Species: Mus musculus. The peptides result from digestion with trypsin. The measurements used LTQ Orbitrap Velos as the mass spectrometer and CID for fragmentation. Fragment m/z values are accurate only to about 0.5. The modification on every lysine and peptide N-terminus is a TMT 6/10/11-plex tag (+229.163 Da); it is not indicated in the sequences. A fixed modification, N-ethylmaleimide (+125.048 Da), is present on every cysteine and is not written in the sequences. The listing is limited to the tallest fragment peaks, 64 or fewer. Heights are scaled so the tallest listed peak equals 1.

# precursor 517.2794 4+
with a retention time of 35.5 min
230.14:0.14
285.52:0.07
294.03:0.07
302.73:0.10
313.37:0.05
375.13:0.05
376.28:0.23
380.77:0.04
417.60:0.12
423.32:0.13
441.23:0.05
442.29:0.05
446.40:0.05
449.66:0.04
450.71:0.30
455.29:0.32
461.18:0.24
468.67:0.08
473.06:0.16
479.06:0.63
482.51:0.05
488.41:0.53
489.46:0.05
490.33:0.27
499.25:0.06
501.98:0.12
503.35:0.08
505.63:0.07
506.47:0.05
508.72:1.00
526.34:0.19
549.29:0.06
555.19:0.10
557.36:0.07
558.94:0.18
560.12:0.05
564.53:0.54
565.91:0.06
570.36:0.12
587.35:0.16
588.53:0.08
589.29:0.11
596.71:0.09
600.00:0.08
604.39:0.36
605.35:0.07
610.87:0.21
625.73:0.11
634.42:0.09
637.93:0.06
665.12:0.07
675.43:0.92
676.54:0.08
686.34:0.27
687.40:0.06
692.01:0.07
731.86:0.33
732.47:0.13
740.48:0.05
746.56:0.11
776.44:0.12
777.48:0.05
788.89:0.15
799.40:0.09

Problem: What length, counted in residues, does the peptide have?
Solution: Residue count: 12.

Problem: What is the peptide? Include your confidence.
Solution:
- VCEIHFHEINNK: confident

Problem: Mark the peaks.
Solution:
y1 376.28
y2 490.33
y3 604.39
y3^2+ 302.73
y7^2+ 565.91
y8^2+ 634.42
y9^3+ 461.18
b2 557.36
b3 686.34
b4 799.40
b7^2+ 610.87
b8^2+ 675.43
b8^3+ 450.71
b9^2+ 731.86
b9^3+ 488.41
b10^2+ 788.89
b11^3+ 564.53
y3-NH3 587.35
y3-NH3 isotope 588.53
y3 isotope 605.35
b3 isotope 687.40

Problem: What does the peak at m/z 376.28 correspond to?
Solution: The ion y1 gives the peak at m/z 376.28; it corresponds to the last residue (K), charge 1+.